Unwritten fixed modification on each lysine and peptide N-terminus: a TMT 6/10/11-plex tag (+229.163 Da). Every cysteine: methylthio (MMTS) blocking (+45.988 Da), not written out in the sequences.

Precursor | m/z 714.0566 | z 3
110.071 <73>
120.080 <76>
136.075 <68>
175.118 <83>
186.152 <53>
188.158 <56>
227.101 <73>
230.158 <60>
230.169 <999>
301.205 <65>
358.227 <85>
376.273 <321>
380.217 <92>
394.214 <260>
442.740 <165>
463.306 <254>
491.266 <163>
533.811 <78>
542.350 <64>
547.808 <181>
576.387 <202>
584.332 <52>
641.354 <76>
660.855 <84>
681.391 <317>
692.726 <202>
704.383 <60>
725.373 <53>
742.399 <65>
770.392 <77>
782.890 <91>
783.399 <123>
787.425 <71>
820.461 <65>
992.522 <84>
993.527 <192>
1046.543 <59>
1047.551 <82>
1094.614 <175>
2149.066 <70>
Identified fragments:
int. EP 227.10
cleaved tag 230.17
b1 358.23
y1 376.27
b5^2 394.21
b6^2 442.74
y2 463.31
b7^2 491.27
b8^2 547.81
y3 576.39
b3-17 584.33
b4-17 641.35
b10^2 660.86
b11^2 725.37
b5-17 770.39
b12^2 782.89
b12^2 13C 783.40
b5 787.43
y5 820.46
y7 1046.54
b8 1094.61
Assignment: QSRGEPPLPEEDLSK
Conf.: 0.99
PTMs: only the fixed ones
Theoretical neutral mass: 2139.1577 Da
Cleavages seen: 10 of 14
Residues the ladder does not order: S2-E5, P9-E10

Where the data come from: Species listed for the study: Mus musculus and Rattus norvegicus. The digestion used trypsin. Data were collected on Q Exactive HF.